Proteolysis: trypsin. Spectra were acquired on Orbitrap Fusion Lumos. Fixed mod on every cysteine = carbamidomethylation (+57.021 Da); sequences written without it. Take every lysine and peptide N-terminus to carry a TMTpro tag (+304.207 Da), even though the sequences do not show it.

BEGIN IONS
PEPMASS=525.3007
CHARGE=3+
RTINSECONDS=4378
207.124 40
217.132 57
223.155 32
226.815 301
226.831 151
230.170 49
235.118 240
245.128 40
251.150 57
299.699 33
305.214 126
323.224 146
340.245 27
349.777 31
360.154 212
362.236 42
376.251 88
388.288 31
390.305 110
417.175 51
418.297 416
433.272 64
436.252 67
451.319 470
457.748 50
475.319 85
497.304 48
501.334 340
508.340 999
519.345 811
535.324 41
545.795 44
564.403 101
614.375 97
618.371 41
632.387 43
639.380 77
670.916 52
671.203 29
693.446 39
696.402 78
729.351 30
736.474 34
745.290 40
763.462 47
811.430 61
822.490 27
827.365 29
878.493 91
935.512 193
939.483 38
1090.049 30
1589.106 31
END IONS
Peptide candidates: {"ITPFN[+0.9840]GMGK": "99%"}
Modified residues: deamidation on N5
Mass error: -1.8 ppm
Share of listed intensity explained: 64%
Cleavages seen: 7 of 8
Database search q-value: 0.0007
Protein: Dihydrolipoyl dehydrogenase (lpdA, Q6MJP0)
Location: 110-118
Measured neutral mass: 1572.880 Da
Peak labels: 217.132 internal-PF-CO; 245.128 internal-PF; 305.214 tag ion; 360.154 internal-PFN[+0.9840]; 390.305 a1; 417.175 internal-PFN[+0.9840]G; 418.297 b1; 451.319 y1; 501.334 b2-H2O; 508.340 y2; 519.345 b2; 639.380 y3; 696.402 y4; 763.462 b4; 811.430 y5; 878.493 b5; 935.512 b6